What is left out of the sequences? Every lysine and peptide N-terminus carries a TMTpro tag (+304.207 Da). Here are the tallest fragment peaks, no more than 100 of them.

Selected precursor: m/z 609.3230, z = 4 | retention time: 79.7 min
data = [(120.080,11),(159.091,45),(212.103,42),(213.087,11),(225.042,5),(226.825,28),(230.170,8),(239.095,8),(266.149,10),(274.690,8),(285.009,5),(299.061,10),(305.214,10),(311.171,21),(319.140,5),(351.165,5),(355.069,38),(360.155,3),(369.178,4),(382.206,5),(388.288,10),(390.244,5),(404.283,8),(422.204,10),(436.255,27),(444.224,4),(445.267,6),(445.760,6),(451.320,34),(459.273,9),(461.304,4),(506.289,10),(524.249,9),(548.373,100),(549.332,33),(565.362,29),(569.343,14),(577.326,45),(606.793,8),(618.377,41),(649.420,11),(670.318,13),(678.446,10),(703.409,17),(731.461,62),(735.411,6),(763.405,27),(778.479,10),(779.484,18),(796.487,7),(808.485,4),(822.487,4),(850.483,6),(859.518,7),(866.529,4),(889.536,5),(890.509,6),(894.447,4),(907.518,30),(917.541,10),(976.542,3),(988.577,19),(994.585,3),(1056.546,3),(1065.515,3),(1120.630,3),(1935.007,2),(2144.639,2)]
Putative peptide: SGGAWMGNFVEQSTLNK [confident]
Modifications: only the fixed ones
Formula: C95[13C]14H170N24[15N]4O32S
Precursor mass error: +0.9 ppm
Matched intensity: 28%
Ions assigned: 451.320 is y1, 565.362 is y2, 678.446 is y3, 866.529 is y5, 994.585 is y6, 506.289 is b3, 577.326 is b4, 763.405 is b5, 894.447 is b6, 1065.515 is b8, 549.332 is a4, 735.411 is a5, 319.140 is internal GNF, 120.080 is imm. F, 159.091 is imm. W, 305.214 is whole tag

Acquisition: Proteins were proteolysed with trypsin. The instrument in this experiment was Orbitrap Fusion Lumos.